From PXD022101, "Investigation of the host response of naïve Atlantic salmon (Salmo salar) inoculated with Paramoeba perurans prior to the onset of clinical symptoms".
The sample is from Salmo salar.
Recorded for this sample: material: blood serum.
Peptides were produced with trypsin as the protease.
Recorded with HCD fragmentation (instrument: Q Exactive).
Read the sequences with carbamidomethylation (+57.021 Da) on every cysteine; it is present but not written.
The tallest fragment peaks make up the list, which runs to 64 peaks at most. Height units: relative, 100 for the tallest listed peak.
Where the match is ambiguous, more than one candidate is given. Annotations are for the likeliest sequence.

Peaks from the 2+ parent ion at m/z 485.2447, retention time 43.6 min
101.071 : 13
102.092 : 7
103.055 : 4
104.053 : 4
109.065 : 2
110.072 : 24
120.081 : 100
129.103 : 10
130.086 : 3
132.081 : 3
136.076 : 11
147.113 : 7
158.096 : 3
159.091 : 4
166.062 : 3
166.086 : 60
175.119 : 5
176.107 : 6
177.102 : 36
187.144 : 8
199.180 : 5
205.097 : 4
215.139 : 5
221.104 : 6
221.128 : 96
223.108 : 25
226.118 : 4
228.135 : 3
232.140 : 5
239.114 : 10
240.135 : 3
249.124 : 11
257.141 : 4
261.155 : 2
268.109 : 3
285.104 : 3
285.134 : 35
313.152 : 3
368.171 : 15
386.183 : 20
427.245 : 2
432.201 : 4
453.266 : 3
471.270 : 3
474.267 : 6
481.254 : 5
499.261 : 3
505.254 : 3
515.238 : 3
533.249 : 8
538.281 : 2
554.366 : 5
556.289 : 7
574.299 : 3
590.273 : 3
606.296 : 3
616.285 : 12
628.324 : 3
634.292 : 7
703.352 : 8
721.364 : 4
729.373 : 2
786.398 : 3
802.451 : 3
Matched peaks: 166.086 y1 +F | 223.108 y2 +G | 574.299 y5 +HTI | 721.364 y6 +F | 249.124 b2 +TF | 533.249 b4 +FH | 634.292 b5 +T | 205.097 y2-H2O | 556.289 y5-H2O | 703.352 y6-H2O | 515.238 b4-H2O | 616.285 b5-H2O | 729.373 b6-H2O | 786.398 b7-H2O | 221.128 a2 | 505.254 a4 | 187.144 TI-CO internal | 215.139 TI internal | 221.104 HT-H2O internal | 239.114 HT internal | 257.141 FH-CO internal | 285.134 FH internal | 368.171 FHT-H2O internal | 386.183 FHT internal | 432.201 FFH internal | 110.072 Imm-H | 120.081 Imm-F
Best candidate: TFFHTIGF (prob. 99%)
Molecular formula: C49H64N10O11
Calculated monoisotopic mass: 968.4756 Da
Cleavages seen: 6 of 7
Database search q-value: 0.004
Specificity: one end was not made by the enzyme
Stretches of unproven order: T1-F2